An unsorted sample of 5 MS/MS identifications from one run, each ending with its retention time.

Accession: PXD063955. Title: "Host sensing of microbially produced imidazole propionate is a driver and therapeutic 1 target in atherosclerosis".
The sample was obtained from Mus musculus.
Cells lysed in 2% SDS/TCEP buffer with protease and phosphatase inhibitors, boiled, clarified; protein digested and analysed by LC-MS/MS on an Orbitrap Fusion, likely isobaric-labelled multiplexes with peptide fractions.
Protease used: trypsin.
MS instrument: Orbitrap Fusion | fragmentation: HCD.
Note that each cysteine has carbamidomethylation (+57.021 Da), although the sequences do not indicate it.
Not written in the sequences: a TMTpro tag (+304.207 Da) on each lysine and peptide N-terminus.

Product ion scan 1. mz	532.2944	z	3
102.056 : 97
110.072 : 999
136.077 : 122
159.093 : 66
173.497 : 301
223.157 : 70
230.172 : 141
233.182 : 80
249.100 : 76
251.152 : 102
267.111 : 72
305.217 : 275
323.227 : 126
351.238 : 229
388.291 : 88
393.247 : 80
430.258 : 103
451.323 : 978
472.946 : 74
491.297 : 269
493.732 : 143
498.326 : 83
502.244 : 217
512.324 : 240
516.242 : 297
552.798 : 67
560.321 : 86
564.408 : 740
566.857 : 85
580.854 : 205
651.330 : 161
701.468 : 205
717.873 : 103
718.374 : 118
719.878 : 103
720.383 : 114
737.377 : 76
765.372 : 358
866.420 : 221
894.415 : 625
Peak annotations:
  110.072 immonium H
  451.323 y1
  564.408 y2
  894.415 b4
  765.372 b3
  516.242 b5 2+
  305.217 intact tag
  491.297 b1
  351.238 y3 2+
  866.420 a4
  701.468 y3
  651.330 b2
  251.152 HL internal
  102.056 immonium E
  737.377 a3
  249.100 EH-H2O internal
  267.111 EH internal
  223.157 HL-CO internal
  552.798 y6 2+
  159.093 immonium W
Likeliest peptide: WCNEHLK
Est. probability: 99%
tR = 60.9 min

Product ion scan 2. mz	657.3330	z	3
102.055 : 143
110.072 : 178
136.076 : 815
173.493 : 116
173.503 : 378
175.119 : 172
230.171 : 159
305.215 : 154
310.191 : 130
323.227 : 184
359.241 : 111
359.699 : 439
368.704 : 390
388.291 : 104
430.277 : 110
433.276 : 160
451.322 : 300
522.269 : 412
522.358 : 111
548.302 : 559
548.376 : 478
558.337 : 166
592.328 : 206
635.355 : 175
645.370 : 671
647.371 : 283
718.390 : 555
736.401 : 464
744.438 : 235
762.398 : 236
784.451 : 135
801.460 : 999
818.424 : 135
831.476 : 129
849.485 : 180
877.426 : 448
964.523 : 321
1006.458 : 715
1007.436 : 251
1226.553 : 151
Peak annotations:
  801.460 y8
  136.076 immonium Y
  645.370 y6
  548.302 b2
  877.426 b5
  964.523 y9
  647.371 b3
  762.398 b4
  744.438 y7
  175.119 y1
  558.337 y5
  433.276 b1
  305.215 intact tag
  1226.553 b8
  102.055 immonium E
  359.241 y3
  430.277 y4
Likeliest peptide: QDVDDEYGVSQALAR
Est. probability: 99%
tR = 113.6 min

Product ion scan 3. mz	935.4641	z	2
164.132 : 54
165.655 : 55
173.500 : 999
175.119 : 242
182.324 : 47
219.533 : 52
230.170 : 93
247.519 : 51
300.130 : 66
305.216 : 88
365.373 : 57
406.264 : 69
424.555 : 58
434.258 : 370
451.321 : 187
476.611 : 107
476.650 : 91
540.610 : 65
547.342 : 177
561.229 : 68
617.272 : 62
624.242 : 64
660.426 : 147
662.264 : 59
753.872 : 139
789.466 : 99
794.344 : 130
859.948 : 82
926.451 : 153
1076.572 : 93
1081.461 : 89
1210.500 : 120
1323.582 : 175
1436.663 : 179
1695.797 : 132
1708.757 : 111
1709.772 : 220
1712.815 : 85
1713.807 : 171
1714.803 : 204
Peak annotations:
  434.258 b1
  175.119 y1
  1436.663 y13
  547.342 b2
  1323.582 y12
  926.451 parent-H2O 2+
  660.426 b3
  1695.797 b13
  794.344 y7
  1210.500 y11
  789.466 b4
  1076.572 b7
  1081.461 y10
  305.216 intact tag
  406.264 a1
  624.242 y5
Likeliest peptide: ELIESAEGICSSDR
Est. probability: 99%
tR = 126.4 min

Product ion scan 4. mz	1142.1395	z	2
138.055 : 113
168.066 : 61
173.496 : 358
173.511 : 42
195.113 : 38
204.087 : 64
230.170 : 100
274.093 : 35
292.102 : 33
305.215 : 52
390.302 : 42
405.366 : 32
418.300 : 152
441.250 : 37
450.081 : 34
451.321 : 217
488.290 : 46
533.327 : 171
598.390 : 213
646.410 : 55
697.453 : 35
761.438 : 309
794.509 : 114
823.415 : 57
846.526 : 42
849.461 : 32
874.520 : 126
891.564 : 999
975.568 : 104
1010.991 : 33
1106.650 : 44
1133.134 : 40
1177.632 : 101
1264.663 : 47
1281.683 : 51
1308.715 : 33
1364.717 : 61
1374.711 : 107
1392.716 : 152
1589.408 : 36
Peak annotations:
  891.564 y5
  761.438 b4
  451.321 y1
  598.390 y2
  533.327 b2
  1392.716 b10
  418.300 b1
  874.520 b5
  794.509 y4
  1374.711 b10-H2O
  975.568 b6
  1177.632 b8
  1364.717 a10
  646.410 b3
  305.215 intact tag
  1264.663 b9
  1106.650 y7
  846.526 a5
  390.302 a1
  1133.134 parent-H2O 2+
  195.113 PP internal
  441.250 PPVF internal
  697.453 y3
  1308.715 y9
Likeliest peptide: LDLDLTSDSQPPVFK
Est. probability: 99%
tR = 265.0 min

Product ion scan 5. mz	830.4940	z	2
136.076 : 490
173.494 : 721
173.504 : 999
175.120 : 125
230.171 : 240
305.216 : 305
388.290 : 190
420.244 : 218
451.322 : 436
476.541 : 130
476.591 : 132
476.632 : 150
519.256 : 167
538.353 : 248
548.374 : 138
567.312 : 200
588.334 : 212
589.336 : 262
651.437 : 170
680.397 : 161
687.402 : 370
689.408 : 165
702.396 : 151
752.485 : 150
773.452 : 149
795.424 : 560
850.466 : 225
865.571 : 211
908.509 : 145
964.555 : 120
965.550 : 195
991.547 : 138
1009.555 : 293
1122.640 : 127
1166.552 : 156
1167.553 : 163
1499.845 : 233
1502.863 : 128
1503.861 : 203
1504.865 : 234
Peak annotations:
  795.424 b4
  451.322 y1
  305.216 intact tag
  1009.555 b6
  538.353 y2
  420.244 b1
  865.571 y5
  567.312 b2
  651.437 y3
  680.397 b3
  752.485 y4
  908.509 b5
  991.547 b6-H2O
  1122.640 b7
Likeliest peptide: DFIDLTLSK
Est. probability: 99%
tR = 246.2 min